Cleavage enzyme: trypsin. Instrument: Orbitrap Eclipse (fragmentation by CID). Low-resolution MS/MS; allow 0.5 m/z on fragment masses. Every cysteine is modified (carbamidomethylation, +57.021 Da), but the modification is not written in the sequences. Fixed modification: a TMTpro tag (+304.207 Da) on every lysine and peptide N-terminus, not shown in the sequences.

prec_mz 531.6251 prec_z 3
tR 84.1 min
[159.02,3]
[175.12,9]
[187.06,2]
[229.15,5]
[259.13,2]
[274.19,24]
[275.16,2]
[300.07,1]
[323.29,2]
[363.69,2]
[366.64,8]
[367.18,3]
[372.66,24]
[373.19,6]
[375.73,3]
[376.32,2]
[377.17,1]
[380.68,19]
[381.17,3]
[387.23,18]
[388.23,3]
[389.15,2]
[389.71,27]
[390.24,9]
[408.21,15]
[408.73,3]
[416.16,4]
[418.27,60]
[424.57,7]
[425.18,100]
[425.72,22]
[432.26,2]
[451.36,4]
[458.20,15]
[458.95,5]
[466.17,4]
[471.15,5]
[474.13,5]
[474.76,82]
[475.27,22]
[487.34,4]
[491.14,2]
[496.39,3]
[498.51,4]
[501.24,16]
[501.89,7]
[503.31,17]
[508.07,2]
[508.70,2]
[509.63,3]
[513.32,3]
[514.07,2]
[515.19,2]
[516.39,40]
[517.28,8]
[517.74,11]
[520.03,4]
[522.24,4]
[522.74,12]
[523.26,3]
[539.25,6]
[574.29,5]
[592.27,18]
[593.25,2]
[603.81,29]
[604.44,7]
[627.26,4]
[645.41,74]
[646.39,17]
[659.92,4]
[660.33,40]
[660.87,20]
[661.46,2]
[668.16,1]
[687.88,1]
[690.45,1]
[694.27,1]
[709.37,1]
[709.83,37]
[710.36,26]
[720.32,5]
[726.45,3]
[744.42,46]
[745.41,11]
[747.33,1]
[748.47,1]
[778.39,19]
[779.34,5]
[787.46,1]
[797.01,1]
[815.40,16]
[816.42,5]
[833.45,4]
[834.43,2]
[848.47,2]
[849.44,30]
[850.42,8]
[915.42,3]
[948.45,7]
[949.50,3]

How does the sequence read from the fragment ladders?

For the precursor at m/z 531.6251 in charge state 3+, the neutral mass is 1591.853 Da.

y ions read from the C-terminal end; the starting point is water plus a proton (19.018):
y1 175.12: +156.10 = R
y2 274.19: +99.07 = V
y3 387.23: +113.04 = L/I
y4 516.39: +129.16 = E
y5 645.41: +129.02 = E
y6 744.42: +99.01 = V
y7 815.40: +70.98 = A
Last y ion to whole peptide (MH+): 777.46 = a gap, not read here

Start at 1.007 (a proton) and follow the b series from the N-terminus:
b? 592.27: +591.26 = a gap (could be M + R, or T + W, after taking off the terminal +304.21, in either order)
b? 778.39: +186.12 = W
b? 849.44: +71.05 = A
b? 948.45: +99.01 = V

The steps fix (591.26 Da)WAVEELVR, where a mass stands for residues that they leave open. L = Leu or Ile.

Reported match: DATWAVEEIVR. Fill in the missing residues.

591.26 = [TMTpro]-DAT (calculated 591.319)
The peptide's calculated mass is 1591.853 Da.

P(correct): 99%
Matched peaks:
y1+	175.12
y2+	274.19
y3+	387.23
y4+	516.39
y5+	645.41
y6+	744.42
y6++	372.66
y7+	815.40
y7++	408.21
y8++	501.24
b3+	592.27
b4+	778.39
b4++	389.71
b5+	849.44
b5++	425.18
b6+	948.45
b6++	474.76
b7++	539.25
b8++	603.81
b9++	660.33
b10++	709.83
y6-H2O+	726.45
b3-H2O+	574.29
immonium W	159.02
y3+ isotope	388.23
y4+ isotope	517.28
b3+ isotope	593.25
y5+ isotope	646.39
y6+ isotope	745.41
b4+ isotope	779.34
y7+ isotope	816.42
b5+ isotope	850.42
b6+ isotope	949.50